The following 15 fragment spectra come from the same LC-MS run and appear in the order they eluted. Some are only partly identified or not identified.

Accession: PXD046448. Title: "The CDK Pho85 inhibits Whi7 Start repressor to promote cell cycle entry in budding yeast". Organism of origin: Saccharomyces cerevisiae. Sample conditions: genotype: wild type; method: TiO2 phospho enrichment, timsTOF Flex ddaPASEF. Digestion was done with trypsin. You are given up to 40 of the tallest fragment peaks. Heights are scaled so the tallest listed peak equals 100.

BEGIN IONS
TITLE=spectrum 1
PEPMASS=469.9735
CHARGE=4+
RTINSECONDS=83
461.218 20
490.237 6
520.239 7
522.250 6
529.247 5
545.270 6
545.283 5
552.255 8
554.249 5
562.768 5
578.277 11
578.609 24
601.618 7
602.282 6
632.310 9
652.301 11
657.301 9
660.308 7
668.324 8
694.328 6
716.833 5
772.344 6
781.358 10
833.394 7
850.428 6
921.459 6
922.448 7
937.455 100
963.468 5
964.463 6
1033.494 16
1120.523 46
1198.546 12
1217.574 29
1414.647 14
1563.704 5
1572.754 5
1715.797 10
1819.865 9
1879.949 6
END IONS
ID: GSGSRQSPSYGRHGSGSGR (0.99)
Fragment annotation: 520.239 = y(6)+; 552.255 = y(11)-NH3++; 578.277 = y(17)+++; 602.282 = b(12)-NH3++; 632.310 = a(7)+; 657.301 = y(7)+; 660.308 = b(7)+; 716.833 = y(14)++; 1033.494 = y(10)+; 1120.523 = y(11)+; 1217.574 = y(12)+; 1414.647 = b(14)+; 1715.797 = y(17)-NH3+; 1819.865 = y(18)+

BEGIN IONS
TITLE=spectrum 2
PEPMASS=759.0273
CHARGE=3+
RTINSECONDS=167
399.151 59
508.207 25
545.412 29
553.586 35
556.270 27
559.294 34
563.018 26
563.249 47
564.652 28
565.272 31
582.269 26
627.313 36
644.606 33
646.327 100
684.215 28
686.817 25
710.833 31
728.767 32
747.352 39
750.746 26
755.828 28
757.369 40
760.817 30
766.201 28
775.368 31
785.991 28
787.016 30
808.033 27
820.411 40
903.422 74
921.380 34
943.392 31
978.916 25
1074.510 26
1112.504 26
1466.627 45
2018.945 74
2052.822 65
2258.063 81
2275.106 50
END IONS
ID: QESAALKQTGDDQQESQQQR (0.90)
Fragment annotation: 399.151 = b(4)-NH3+; 556.270 = b(11)-H2O++; 559.294 = y(4)+; 565.272 = b(11)++; 646.327 = y(5)+; 686.817 = b(13)++; 757.369 = y(6)-H2O+; 775.368 = y(6)+; 903.422 = y(7)+; 1112.504 = b(11)-NH3+

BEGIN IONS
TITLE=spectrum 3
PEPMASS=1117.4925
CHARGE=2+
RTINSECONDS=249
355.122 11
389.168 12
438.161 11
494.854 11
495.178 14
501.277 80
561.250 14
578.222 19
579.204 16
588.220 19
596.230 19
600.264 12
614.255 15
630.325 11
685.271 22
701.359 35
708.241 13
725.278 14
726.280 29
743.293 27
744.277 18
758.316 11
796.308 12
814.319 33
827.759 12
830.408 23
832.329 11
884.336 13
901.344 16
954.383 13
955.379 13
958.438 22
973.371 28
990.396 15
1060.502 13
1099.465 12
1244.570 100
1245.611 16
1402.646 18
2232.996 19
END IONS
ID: EENGTTEASAPSTEEAEPAASR (0.90)
Fragment annotation: 355.122 = b(3)-H2O+; 389.168 = internal-GTTE; 501.277 = y(5)+; 630.325 = y(6)+; 701.359 = y(7)+; 743.293 = b(7)-H2O+; 744.277 = b(7)-NH3+; 814.319 = b(8)-H2O+; 830.408 = y(8)+; 832.329 = b(8)+; 901.344 = b(9)-H2O+; 973.371 = b(10)-NH3+; 990.396 = b(10)+; 1060.502 = y(10)+; 1244.570 = y(12)+; 1402.646 = y(14)+

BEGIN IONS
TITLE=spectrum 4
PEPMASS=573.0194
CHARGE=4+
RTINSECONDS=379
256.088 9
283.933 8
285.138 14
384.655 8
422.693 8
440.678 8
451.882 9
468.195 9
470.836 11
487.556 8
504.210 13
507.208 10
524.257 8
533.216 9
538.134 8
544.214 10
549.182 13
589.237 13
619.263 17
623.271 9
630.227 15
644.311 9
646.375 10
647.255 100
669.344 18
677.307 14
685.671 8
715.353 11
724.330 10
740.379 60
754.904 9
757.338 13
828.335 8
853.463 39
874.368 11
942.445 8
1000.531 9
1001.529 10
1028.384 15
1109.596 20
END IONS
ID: REC[Carbamidomethyl]SNPTC[Carbamidomethyl]GAGVFLANHKDR (0.90)
Fragment annotation: 533.216 = b(4)+; 544.214 = internal-PTC[Carbamidomethyl]GAG; 619.263 = a(5)+; 630.227 = b(5)-NH3+; 647.255 = b(5)+; 669.344 = y(5)+; 740.379 = y(6)+; 828.335 = b(7)-NH3+; 853.463 = y(7)+; 1000.531 = y(8)+; 1001.529 = y(8)+ isotope

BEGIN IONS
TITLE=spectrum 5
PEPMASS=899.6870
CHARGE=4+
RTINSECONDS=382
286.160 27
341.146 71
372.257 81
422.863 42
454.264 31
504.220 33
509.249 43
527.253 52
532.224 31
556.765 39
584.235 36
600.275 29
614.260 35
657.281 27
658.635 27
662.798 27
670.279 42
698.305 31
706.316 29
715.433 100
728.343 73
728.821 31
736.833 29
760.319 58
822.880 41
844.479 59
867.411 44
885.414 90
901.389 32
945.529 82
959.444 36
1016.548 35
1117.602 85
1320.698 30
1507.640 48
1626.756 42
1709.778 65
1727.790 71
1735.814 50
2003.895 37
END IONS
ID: ETEPENNNTSKINDTGSATTATTTTATETEIKPK (0.60) or anything else (0.40)
Fragment annotation: 341.146 = internal-PEN; 372.257 = y(3)+; 614.260 = b(11)-NH3++; 670.279 = internal-PENNNT; 715.433 = y(6)+; 844.479 = y(7)+; 945.529 = y(8)+; 1016.548 = y(9)+; 1117.602 = y(10)+; 2003.895 = b(19)+

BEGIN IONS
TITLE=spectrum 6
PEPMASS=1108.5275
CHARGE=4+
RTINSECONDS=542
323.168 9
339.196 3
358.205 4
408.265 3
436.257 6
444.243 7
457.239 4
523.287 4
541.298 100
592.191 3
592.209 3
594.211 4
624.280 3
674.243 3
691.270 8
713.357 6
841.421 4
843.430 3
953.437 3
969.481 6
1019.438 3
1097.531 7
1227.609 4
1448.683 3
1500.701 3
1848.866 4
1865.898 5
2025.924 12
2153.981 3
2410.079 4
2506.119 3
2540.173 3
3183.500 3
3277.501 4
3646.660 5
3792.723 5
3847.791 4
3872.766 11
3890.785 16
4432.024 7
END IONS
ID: AATAAAQQQQQQQQQQQQQQQQHQTQSISNDM[Oxidation]QVPPQIS (0.60) or anything else (0.40)
Fragment annotation: 323.168 = internal-PPQ; 436.257 = internal-PPQI; 444.243 = y(4)+; 457.239 = b(6)+; 523.287 = y(5)-H2O+; 541.298 = y(5)+; 713.357 = b(8)+; 841.421 = b(9)+; 969.481 = b(10)+; 1097.531 = b(11)+; 1500.701 = b(26)++; 1848.866 = b(17)-NH3+; 1865.898 = b(17)+; 3183.500 = b(28)-NH3+; 3646.660 = b(32)-NH3+; 3872.766 = b(34)-H2O+; 3890.785 = b(34)+

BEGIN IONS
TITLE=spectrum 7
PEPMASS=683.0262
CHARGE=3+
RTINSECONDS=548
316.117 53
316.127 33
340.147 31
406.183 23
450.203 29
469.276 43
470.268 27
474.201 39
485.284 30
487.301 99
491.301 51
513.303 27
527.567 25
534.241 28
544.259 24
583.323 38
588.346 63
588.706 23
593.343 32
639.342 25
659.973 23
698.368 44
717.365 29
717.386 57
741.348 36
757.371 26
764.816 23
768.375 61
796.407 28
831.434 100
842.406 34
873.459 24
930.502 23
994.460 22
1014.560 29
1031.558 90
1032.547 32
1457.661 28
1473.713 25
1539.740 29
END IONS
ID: FLKTPNWETVNETPKSR (0.90)
Fragment annotation: 470.268 = y(4)-NH3+; 487.301 = y(4)+; 588.346 = y(5)+; 717.386 = y(6)+; 831.434 = y(7)+; 930.502 = y(8)+; 1031.558 = y(9)+; 1539.740 = y(13)-H2O+

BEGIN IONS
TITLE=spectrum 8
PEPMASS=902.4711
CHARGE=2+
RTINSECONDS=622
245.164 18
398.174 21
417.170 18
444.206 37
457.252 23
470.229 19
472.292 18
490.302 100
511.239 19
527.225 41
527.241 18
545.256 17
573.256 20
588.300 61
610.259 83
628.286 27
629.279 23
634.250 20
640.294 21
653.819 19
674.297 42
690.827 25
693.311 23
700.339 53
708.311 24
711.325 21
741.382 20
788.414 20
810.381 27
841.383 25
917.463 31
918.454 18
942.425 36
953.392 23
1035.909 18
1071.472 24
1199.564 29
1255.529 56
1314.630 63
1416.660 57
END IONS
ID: FLKTPNWETVNETPK (0.90)
Fragment annotation: 444.206 = internal-ETVN; 472.292 = b(4)-H2O+; 490.302 = b(4)+; 527.225 = internal-PNWE; 588.300 = y(5)+; 788.414 = y(7)+; 917.463 = y(8)+; 1199.564 = y(10)-H2O+; 1314.630 = y(11)+

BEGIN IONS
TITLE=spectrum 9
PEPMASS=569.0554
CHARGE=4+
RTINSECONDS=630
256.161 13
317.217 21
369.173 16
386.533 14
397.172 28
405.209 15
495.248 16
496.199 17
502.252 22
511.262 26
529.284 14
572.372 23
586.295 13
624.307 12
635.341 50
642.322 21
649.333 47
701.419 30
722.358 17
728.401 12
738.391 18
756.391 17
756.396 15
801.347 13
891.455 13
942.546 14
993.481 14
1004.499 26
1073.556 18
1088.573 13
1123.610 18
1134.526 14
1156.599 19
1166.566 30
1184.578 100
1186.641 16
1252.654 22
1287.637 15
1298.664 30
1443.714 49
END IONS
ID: EDRNKIHQYLFQEGVVVAK (0.90)
Fragment annotation: 317.217 = y(3)+; 405.209 = internal-QYL; 502.252 = b(8)-H2O++; 511.262 = b(8)++; 572.372 = y(6)+; 649.333 = b(10)++; 701.419 = y(7)+; 728.401 = a(6)+; 738.391 = b(6)-H2O+; 756.396 = b(6)+; 1166.566 = b(9)-H2O+; 1184.578 = b(9)+

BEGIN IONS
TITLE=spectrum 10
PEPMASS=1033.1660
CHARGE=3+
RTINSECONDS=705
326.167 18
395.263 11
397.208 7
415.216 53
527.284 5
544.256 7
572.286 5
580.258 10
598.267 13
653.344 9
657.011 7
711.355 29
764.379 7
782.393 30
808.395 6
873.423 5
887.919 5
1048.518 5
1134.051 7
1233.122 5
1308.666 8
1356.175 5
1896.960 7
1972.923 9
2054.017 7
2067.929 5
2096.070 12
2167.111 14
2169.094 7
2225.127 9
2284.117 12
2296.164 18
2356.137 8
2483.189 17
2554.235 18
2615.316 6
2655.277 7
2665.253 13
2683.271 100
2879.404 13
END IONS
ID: EEEPILAPSVKDYRPAEETEAQAEPVEA (0.90)
Fragment annotation: 395.263 = internal-PILA; 397.208 = y(4)-H2O+; 415.216 = y(4)+; 527.284 = internal-PSVKD; 544.256 = y(5)+; 580.258 = b(5)-H2O+; 598.267 = b(5)+; 711.355 = b(6)+; 764.379 = b(7)-H2O+; 782.393 = b(7)+; 1134.051 = b(20)-NH3++; 1308.666 = b(12)+; 2054.017 = b(18)+; 2284.117 = b(20)+; 2483.189 = b(22)+; 2554.235 = b(23)+; 2655.277 = a(24)+; 2665.253 = b(24)-H2O+; 2683.271 = b(24)+; 2879.404 = b(26)+

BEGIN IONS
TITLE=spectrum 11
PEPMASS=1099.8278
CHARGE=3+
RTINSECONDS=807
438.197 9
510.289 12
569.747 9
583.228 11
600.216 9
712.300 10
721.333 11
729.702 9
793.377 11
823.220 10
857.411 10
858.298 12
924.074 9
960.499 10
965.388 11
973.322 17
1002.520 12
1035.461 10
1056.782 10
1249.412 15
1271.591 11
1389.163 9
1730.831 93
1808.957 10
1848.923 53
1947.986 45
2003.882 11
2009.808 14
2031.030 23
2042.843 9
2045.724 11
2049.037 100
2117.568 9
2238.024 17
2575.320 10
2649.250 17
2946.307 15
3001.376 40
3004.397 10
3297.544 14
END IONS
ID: FVSTKTNEYRLAFYQVTPEEDEEEDEE (0.60) or anything else (0.40)
Fragment annotation: 600.216 = internal-PEEDE; 1249.412 = y(10)+; 1848.923 = b(15)+; 1947.986 = b(16)+; 2031.030 = b(17)-H2O+; 2049.037 = b(17)+

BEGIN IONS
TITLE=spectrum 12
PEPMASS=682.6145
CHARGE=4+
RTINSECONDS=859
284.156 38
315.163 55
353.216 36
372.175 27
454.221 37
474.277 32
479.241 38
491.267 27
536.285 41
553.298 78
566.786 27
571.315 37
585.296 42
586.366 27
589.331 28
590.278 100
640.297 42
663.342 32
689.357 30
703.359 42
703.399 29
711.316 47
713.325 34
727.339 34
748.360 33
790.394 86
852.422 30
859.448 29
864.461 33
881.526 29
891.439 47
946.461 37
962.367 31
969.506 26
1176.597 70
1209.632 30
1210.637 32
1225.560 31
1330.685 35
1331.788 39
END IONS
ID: QKLNSPNSNINKLVNTATSIEENAK (0.90)
Fragment annotation: 315.163 = y(3)-NH3+; 353.216 = b(3)-NH3+; 372.175 = internal-IEE; 571.315 = b(5)+; 589.331 = b(16)+++; 590.278 = y(5)+; 703.359 = y(6)+; 790.394 = y(7)+; 852.422 = b(8)-NH3+; 864.461 = y(16)-NH3++; 891.439 = y(8)+; 969.506 = b(18)++; 1210.637 = b(11)+

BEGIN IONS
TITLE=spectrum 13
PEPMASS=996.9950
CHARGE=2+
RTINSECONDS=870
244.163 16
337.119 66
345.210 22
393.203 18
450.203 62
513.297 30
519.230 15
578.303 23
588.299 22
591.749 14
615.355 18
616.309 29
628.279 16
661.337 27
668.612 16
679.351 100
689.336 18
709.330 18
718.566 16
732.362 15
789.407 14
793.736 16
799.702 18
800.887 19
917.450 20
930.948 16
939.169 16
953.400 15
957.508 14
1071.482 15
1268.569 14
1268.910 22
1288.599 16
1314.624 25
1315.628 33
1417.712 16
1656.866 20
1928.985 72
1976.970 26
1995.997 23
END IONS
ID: [Acetyl]-M[Oxidation]FLKTPNWETVNETPK (0.99)
Fragment annotation: 244.163 = y(2)+; 337.119 = b(2)+; 345.210 = y(3)+; 450.203 = b(3)+; 578.303 = b(4)+; 588.299 = y(5)+; 661.337 = b(5)-H2O+; 679.351 = b(5)+; 917.450 = y(8)+; 1288.599 = b(10)-H2O+; 1314.624 = y(11)+; 1315.628 = y(11)+ isotope; 1656.866 = y(14)+

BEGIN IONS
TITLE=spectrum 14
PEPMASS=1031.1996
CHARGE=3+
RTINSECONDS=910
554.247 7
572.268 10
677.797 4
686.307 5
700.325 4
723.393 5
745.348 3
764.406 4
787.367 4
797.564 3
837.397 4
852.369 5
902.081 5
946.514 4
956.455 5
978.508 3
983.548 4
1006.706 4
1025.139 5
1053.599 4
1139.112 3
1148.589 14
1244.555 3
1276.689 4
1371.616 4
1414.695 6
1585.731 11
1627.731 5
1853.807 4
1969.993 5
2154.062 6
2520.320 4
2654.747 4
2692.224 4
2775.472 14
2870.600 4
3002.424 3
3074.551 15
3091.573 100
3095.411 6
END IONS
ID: DAEKQQDETAATTITVIKPTLETMETVK (0.60) or anything else (0.40)
Fragment annotation: 554.247 = b(5)-H2O+; 572.268 = b(5)+; 686.307 = b(13)-H2O++; 700.325 = b(6)+; 837.397 = y(7)+; 1139.112 = y(21)++; 1148.589 = y(10)+; 1276.689 = y(11)+; 1371.616 = b(13)-H2O+; 1414.695 = b(26)-H2O++; 1585.731 = b(15)-H2O+; 2520.320 = y(23)+; 3091.573 = p+

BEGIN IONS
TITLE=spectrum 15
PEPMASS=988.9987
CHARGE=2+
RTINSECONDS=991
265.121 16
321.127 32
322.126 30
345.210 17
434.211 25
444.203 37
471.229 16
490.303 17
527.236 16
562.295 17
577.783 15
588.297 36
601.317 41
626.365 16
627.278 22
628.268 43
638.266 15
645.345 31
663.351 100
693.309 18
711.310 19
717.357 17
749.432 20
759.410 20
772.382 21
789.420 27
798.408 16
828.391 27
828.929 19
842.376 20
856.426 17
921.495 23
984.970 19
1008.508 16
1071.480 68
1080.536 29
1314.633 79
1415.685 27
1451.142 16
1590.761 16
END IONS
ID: [Acetyl]-MFLKTPNWETVNETPK (0.90)
Fragment annotation: 321.127 = b(2)+; 345.210 = y(3)+; 434.211 = b(3)+; 490.303 = internal-FLKT; 562.295 = b(4)+; 588.297 = y(5)+; 628.268 = internal-PNWET; 645.345 = b(5)-H2O+; 663.351 = b(5)+; 772.382 = y(13)++; 828.929 = y(14)++; 856.426 = b(7)-H2O+; 1314.633 = y(11)+; 1415.685 = y(12)+